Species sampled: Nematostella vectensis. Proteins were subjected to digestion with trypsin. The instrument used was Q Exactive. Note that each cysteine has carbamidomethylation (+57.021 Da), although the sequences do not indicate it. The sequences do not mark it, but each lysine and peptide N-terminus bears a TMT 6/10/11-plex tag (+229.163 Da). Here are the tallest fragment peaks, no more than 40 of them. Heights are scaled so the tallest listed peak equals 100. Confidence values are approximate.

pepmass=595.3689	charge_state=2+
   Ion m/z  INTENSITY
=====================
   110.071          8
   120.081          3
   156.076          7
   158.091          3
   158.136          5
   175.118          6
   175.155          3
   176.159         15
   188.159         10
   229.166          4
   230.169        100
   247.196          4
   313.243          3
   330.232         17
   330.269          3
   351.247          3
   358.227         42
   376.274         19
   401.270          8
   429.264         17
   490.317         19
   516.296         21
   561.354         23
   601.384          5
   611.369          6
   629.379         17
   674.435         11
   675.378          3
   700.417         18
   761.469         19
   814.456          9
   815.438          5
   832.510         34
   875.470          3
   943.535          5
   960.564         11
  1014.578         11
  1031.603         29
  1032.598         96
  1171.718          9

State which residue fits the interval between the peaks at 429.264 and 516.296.
A gap of 87.032 fits serine (S), residue mass 87.032.

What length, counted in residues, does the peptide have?
A total of 7 residues.

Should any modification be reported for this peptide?
Modifications to report: none.

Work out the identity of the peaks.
[(376.274, "y1"), (490.317, "y2"), (561.354, "y3"), (674.435, "y4"), (761.469, "y5"), (832.510, "y6"), (358.227, "b1"), (429.264, "b2"), (516.296, "b3"), (629.379, "b4"), (700.417, "b5"), (814.456, "b6"), (611.369, "b4-H2O"), (330.232, "a1"), (401.270, "a2"), (601.384, "a4"), (230.169, "whole tag")]

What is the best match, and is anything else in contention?
* QASLANK: 0.99

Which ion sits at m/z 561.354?
The peak at m/z 561.354 is assigned to y3, which represents the last 3 residues (ANK), charge 1+.

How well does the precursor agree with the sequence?
Computed m/z 595.3689, giving 0.0 ppm error.

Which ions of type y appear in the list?
y1, y2, y3, y4, y5 and y6.

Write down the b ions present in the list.
b1, b2, b3, b4, b5 and b6.